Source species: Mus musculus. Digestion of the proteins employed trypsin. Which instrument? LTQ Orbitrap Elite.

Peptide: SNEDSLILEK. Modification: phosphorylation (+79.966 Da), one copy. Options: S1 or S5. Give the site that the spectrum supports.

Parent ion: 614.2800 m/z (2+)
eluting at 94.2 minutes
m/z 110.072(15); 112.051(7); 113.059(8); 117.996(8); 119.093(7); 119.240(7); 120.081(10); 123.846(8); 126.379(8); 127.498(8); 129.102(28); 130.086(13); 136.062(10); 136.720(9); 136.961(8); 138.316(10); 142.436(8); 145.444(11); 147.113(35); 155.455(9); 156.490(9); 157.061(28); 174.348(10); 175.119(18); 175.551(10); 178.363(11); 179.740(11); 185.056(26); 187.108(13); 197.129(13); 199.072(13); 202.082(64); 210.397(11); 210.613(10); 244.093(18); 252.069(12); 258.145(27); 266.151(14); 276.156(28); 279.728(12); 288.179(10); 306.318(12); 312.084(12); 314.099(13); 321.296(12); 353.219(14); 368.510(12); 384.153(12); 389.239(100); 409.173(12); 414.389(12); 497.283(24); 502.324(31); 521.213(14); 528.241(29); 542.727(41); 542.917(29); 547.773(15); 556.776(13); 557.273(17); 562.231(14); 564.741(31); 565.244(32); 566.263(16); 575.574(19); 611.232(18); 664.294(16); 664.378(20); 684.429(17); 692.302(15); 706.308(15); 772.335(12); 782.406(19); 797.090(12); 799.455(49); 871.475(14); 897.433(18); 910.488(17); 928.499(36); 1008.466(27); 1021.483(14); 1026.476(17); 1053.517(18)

The site is S5: SNEDS(+79.97)LILEK. S5, not S1, is consistent with b2+ at 202.082, y6+ at 782.406 and y7+ at 897.433.

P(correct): 99%
Peak labels:
y1-H2O+ 129.102
y1-NH3+ 130.086
y1+ 147.113
b2-NH3+ 185.056
b2+ 202.082
y2-H2O+ 258.145
y2+ 276.156
b3-NH3+ 314.099
y3+ 389.239
y4+ 502.324
y6-H3PO4+ 684.429
y6+ 782.406
y7-H3PO4+ 799.455
y7+ 897.433
y8-H3PO4+ 928.499
y8-H2O+ 1008.466
y8+ 1026.476